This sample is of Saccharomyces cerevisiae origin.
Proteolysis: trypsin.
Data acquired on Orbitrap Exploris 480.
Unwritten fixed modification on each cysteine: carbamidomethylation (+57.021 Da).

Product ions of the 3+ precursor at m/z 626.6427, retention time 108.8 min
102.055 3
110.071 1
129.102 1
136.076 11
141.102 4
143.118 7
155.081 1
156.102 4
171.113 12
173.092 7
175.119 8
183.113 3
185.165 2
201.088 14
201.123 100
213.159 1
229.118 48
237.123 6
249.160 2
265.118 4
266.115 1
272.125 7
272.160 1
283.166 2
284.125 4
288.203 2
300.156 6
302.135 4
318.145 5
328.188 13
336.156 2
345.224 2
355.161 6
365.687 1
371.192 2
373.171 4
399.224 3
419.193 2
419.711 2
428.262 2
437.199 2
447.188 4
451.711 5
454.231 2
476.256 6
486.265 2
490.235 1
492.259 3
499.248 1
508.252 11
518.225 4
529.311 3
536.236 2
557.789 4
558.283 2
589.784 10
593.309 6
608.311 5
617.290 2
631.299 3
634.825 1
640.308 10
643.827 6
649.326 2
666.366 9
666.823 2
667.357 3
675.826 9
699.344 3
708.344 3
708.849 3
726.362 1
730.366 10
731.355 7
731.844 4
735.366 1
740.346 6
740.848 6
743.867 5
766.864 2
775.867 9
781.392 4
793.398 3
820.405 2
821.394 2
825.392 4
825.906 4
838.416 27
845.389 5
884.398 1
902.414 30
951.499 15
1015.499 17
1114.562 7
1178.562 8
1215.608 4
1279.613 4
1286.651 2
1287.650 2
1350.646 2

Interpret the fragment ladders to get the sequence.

The precursor has m/z 626.6427 and charge 3+, which gives a neutral mass of 1876.906 Da.

For the y series, read from the C-terminus and start from water plus a proton (19.018):
y1 175.119: +156.101 = R
y3 345.224: +170.105 = a mass that would fit A + V, or G + L/I
y4 492.259: +147.035 = M(+15.99)
y5 593.309: +101.050 = T
y6 730.366: +137.057 = H
y7 845.389: +115.023 = D
y8 902.414: +57.025 = G
y9 1015.499: +113.085 = L/I
y10 1178.562: +163.063 = Y
y11 1279.613: +101.051 = T
y12 1350.646: +71.033 = A
MH+ exceeds the last y ion by 527.27, corresponding to a gap (residues unknown)

b series, reading in from the N-terminus, initial value a proton (1.007):
b2 229.118: +228.111 = a mass that would fit D + L/I, or E + V, or M + P
b3 328.188: +99.070 = V
b4 399.224: +71.036 = A

The complement of y 1350.646 lies 129.05 from b 399.224: E

Reading, N- to C-terminus: [228.111 Da]VAEATYLGDHTM[Oxidation][170.105 Da]R (unresolved stretches are given as masses). L is written for L/I.

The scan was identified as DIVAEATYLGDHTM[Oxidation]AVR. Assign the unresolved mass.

- DI: calculated 228.111, observed 228.111
- AV: calculated 170.106, observed 170.105
Calculated mass 1876.899 Da; observed 1876.906 Da.

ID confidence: 99%
Interpreted peaks:
ion	m/z
a2	201.123
b2	229.118
y8	902.414
y8-CH4SO	838.416
y9	1015.499
y9-CH4SO	951.499
int(AE)	201.088
b3	328.188
int(VA)	171.113
immonium Y	136.076
y9++	508.252
y10++	589.784
y6	730.366
y11++	640.308
y14++	775.867
y6-CH4SO	666.366
y12++	675.826
y1	175.119
y10	1178.562
int(AT)	173.092
y10-CH4SO	1114.562
int(AEA)	272.125
int(VA-CO)	143.118
int(VAE)	300.156
y12-CH4SO++	643.827
y9-CH4SO++	476.256
y13++ iso1	740.848
y13++	740.346
y5	593.309
int(TY-CO)	237.123
y14-CH4SO++	743.867
y8++	451.711
y11-CH4SO++	608.311
y7	845.389
int(ATY-H2O)	318.145
y11	1279.613
y10-CH4SO++	557.789
int(AEAT)	373.171
int(EAT-H2O)	284.125
int(TY)	265.118
y11-CH4SO	1215.608
y7-CH4SO	781.392
int(EAT)	302.135
b4	399.224
y13-CH4SO++ iso1	708.849
y13-CH4SO++	708.344
y11-H2O++	631.299
immonium E	102.055
y5-CH4SO	529.311
y4	492.259
int(IV-CO)	185.165
y12-H2O++	666.823
int(VAEA)	371.192
y3	345.224
int(ATY)	336.156
y12-CH4SO iso1	1287.650
int(TM[Oxidation]AV)	419.193
y14-H2O++	766.864
y12-CH4SO	1286.651
y4-CH4SO	428.262
y12	1350.646
y8-CH4SO++	419.711
immonium H	110.071
int(AT-H2O)	155.081
int(IV)	213.159
y8-H2O	884.398
y6++	365.687
y9-H2O++	499.248